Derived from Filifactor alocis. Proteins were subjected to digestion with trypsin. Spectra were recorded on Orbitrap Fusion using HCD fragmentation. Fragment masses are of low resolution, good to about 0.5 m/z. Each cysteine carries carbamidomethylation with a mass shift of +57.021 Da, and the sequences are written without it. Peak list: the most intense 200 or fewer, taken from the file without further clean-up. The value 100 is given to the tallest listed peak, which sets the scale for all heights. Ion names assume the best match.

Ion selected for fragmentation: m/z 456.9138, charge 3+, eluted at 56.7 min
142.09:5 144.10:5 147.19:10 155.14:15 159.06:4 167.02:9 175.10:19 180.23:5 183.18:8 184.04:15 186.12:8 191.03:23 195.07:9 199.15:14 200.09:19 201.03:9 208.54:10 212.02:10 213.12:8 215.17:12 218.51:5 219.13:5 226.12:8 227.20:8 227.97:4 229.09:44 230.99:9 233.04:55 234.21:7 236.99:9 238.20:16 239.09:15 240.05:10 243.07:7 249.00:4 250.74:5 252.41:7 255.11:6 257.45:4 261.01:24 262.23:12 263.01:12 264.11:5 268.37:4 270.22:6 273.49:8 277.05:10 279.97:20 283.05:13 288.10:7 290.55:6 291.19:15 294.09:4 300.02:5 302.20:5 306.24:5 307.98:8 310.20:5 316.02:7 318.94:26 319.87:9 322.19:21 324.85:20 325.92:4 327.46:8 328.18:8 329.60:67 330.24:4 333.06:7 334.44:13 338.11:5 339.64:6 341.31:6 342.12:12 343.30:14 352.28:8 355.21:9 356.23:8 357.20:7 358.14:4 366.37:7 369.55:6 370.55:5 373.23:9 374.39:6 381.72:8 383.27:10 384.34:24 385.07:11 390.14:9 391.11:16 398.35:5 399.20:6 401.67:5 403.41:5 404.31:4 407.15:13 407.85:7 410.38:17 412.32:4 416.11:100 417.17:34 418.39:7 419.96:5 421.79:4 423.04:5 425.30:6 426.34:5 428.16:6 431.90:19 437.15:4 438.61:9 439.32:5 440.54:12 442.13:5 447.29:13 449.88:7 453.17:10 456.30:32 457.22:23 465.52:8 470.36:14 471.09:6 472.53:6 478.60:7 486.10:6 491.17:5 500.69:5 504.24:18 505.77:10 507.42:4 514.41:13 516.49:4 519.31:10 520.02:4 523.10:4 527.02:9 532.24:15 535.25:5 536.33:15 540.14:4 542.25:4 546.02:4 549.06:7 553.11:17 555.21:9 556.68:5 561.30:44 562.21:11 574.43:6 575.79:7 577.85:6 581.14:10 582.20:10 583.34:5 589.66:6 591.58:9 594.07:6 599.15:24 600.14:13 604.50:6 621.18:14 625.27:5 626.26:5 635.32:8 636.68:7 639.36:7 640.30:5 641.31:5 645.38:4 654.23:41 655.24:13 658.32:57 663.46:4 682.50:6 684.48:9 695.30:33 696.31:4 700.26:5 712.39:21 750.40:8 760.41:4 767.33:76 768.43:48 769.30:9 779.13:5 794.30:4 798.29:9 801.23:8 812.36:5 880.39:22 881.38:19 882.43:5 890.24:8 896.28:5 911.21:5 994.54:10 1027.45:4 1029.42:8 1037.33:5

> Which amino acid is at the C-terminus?
Lysine [K].

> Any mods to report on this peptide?
Nope.

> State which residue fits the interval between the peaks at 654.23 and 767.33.
The observed gap, 113.10, agrees with the residue mass of leucine or isoleucine (L/I), 113.08.

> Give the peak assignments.
mz,ion
212.02,b2-NH3
229.09,b2
342.12,b3
384.34,y7(2+)
416.11,y4
417.17,y4 isotope
514.41,y9(2+)
553.11,y5
654.23,y6
655.24,y6 isotope
767.33,y7
768.43,y7 isotope
880.39,y8
1027.45,y9

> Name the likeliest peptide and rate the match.
NNLFILTHPGDK
Confidence in the match: 0.99
Could also be: -